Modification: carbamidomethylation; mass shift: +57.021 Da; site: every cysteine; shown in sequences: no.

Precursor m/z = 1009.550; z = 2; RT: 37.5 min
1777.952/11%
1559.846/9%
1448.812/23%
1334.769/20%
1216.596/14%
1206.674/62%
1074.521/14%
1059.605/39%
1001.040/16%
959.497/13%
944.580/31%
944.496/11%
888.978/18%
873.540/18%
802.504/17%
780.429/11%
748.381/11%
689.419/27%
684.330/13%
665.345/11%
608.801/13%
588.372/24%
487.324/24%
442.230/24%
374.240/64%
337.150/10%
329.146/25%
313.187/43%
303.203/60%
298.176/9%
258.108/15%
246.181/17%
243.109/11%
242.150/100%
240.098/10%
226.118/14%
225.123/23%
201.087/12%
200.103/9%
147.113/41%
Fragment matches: 147.113 = y1 +K, 246.181 = y2 +V, 303.203 = y3 +G, 374.240 = y4 +A, 487.324 = y5 +L, 588.372 = y6 +T, 689.419 = y7 +T, 802.504 = y8 +L, 873.540 = y9 +A, 944.580 = y10 +A, 1059.605 = y11 +D, 1206.674 = y12 +F, 1334.769 = y13 +K, 1448.812 = y14 +N, 888.978 = y17 2+ +AEQ, 242.150 = b2 +IQ, 313.187 = b3 +A, 442.230 = b4 +E, 684.330 = b6 +QN, 959.497 = b8 +KF, 1074.521 = b9 +D, 1216.596 = b11 +AA, 608.801 = b11 2+, 665.345 = b12 2+ +L, 1559.846 = y15-NH3, 780.429 = y15-NH3 2+, 944.496 = y18-NH3 2+, 225.123 = b2-NH3, 1001.040 = precursor-NH3 2+, 200.103 = internal QA, 201.087 = internal AE, 240.098 = internal EQ-H2O, 243.109 = internal QN, 258.108 = internal EQ, 329.146 = internal QAE
Rank 1: IQAEQNKFDAALTTLAGVK (99%)
Mods: none
Formula: C89H148N24O29
Theoretical neutral mass: 2017.0844 Da
Protein match: Ancillary SecYEG translocon subunit (VSAL_I0731, B6EGY9)
Residues: 135-153
Taxon: Aliivibrio salmonicida

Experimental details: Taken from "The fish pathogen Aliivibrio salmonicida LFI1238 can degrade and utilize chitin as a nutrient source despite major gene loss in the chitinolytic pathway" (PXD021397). In terms of species, the sample is from Aliivibrio salmonicida LFI1238. Experimental condition: strain: LFI1238; medium: minimal medium with 1% beta-chitin as sole carbon source; time: mid-exponential phase. Proteins were digested with trypsin. The instrument in this experiment was Q Exactive; ions were fragmented by HCD.